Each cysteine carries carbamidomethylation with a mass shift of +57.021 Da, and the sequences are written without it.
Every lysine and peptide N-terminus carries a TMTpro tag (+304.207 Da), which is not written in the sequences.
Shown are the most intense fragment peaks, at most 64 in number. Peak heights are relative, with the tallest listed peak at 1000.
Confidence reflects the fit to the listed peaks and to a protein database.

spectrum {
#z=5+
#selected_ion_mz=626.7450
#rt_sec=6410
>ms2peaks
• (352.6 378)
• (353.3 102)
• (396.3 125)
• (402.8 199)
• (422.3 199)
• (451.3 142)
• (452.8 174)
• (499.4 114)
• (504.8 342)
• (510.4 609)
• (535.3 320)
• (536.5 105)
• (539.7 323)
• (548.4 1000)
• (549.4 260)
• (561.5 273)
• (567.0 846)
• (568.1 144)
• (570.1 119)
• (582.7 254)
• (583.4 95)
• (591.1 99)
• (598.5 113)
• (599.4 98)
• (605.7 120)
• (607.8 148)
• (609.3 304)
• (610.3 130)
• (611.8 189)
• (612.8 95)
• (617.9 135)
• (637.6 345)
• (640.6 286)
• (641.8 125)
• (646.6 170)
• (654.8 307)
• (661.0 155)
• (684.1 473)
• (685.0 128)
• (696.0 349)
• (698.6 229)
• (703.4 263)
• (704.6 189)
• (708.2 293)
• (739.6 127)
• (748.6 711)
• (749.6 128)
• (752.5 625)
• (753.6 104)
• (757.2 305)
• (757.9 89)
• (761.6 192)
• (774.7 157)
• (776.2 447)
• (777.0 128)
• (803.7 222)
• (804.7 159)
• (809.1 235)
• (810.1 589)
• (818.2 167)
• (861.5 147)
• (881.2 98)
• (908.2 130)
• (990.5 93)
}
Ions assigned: 451.3 y1 | 548.4 y2 | 510.4 y6 2+ | 567.0 y7 2+ | 640.6 y8 2+ | 684.1 y9 2+ | 748.6 y10 2+ | 757.2 y17 3+ | 776.2 y18 3+ | 810.1 y19 3+ | 535.3 b2 | 703.4 b4 | 761.6 b12 2+ | 818.2 b13 2+ | 696.0 b11-H2O 2+ | 752.5 b12-H2O 2+ | 861.5 b6 or y12 2+ | 990.5 b7-H2O or b16-H2O 2+ | 536.5 b2 iso1 | 549.4 y2 iso1
Interpretation: TEPATGFIDGDLIESFLDISRPK
P(correct): 99%
Alternatives: none close
Molecular formula: C129[13C]14H227N29[15N]4O44 | Theoretical neutral mass: 3128.6891 Da | Mass error: -0.1 ppm | Source protein: DNA damage-binding protein 1 (DDB1, Q16531) | Position in protein: 1082-1104 | Order not shown by the fragments: T1-E2, P3-A4, F7-L12, D18-R21

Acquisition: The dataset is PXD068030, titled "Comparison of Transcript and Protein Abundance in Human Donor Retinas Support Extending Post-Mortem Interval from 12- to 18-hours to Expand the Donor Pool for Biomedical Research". Derived from Homo sapiens. Sample conditions: material: retina (macular punch inferior to fovea); mixed in multiplex: post-mortem interval 12 h and 18 h, 7 donors; fraction: high pH fraction 31% acetonitrile. Digestion protease: trypsin. Spectra from Orbitrap Eclipse, fragmentation method CID. Low-resolution MS/MS; allow 0.5 m/z on fragment masses.